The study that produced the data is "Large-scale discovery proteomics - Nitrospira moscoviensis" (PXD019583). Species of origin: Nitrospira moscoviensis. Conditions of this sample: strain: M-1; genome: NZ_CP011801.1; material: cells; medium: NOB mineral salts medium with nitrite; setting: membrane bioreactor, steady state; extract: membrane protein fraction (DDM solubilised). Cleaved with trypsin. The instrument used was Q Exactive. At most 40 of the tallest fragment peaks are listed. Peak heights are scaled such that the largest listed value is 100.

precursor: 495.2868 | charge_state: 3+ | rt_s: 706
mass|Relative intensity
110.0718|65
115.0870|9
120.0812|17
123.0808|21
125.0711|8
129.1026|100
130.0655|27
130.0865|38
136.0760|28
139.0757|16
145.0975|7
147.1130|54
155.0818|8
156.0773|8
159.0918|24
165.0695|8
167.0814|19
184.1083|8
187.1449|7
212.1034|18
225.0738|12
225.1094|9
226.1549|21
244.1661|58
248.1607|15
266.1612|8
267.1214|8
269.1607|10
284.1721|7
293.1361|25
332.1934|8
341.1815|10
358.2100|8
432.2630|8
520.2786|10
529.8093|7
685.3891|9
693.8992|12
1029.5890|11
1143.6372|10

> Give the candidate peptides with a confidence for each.
PNTIARIMTKNPK 99%

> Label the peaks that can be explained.
147.11 -> y1 +K | 244.17 -> y2 +P | 358.21 -> y3 +N | 529.81 -> y9^2+ | 693.90 -> y12^2+ +NTI | 212.10 -> b2 +PN | 129.10 -> y1-18 | 130.09 -> y1-17 | 226.15 -> y2-18 | 341.18 -> y3-17 | 685.39 -> y12-17^2+ | 184.11 -> a2

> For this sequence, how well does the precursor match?
The m/z should be 495.2853 in theory, so the error is +3.0 ppm.

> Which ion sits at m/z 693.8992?
m/z 693.8992 is labelled y12^2+, which refers to the last 12 residues (NTIARIMTKNPK), charge 2+.